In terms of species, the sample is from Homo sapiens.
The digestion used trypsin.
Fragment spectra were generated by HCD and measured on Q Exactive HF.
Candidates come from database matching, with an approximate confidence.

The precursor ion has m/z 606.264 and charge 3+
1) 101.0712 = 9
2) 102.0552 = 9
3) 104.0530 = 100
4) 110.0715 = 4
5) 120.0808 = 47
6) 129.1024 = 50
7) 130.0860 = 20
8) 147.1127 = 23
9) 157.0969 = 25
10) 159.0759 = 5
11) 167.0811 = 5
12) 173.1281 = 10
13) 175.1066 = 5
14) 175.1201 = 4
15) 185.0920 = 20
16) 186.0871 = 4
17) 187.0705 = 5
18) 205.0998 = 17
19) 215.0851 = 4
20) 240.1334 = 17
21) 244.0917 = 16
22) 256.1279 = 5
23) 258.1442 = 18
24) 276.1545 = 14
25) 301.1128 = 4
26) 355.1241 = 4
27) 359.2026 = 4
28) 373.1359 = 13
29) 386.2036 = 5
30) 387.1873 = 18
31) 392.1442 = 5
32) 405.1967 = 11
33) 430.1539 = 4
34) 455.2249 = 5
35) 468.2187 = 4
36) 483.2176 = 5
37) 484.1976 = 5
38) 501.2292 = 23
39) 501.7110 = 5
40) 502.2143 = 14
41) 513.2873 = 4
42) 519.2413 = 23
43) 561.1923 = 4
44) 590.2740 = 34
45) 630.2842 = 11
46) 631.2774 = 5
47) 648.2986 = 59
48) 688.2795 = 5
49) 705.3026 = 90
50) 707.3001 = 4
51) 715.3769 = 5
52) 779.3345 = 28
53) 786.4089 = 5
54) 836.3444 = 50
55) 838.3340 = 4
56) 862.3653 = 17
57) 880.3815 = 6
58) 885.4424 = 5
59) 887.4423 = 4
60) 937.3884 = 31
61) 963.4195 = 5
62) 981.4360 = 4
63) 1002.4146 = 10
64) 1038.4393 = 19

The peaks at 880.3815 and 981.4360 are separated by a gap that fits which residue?
A difference of 101.0545 is observed; it matches threonine (T), residue mass 101.0477.

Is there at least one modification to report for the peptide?
Modifications to report: none.

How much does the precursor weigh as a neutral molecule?
Using (m/z − 1.00728) × 3, the mass is 1815.770 Da.

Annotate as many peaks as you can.
147.1127	y1
276.1545	y2
405.1967	y3
519.2413	y4
590.2740	y5
705.3026	y6
836.3444	y7
937.3884	y8
1038.4393	y9
386.2036	b3
501.2292	b4
648.2986	b5
779.3345	b6
880.3815	b7
981.4360	b8
129.1024	y1-H2O
130.0860	y1-NH3
258.1442	y2-H2O
387.1873	y3-H2O
502.2143	y4-NH3
688.2795	y6-NH3
240.1334	b2-NH3
120.0808	b2-H2O++
185.0920	b3-NH3++
483.2176	b4-H2O
484.1976	b4-NH3
630.2842	b5-H2O
631.2774	b5-NH3
862.3653	b7-H2O
963.4195	b8-H2O
159.0759	int(DA-CO)
186.0871	int(AN)
187.0705	int(DA)
244.0917	int(NE)
301.1128	int(DAN)
355.1241	int(QED-H2O)
373.1359	int(QED)
392.1442	int(EDF)
430.1539	int(DANE)
101.0712	Q immonium
102.0552	E immonium
104.0530	M immonium

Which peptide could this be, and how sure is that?
* KQEDFMTTMDANEEK, probability 0.99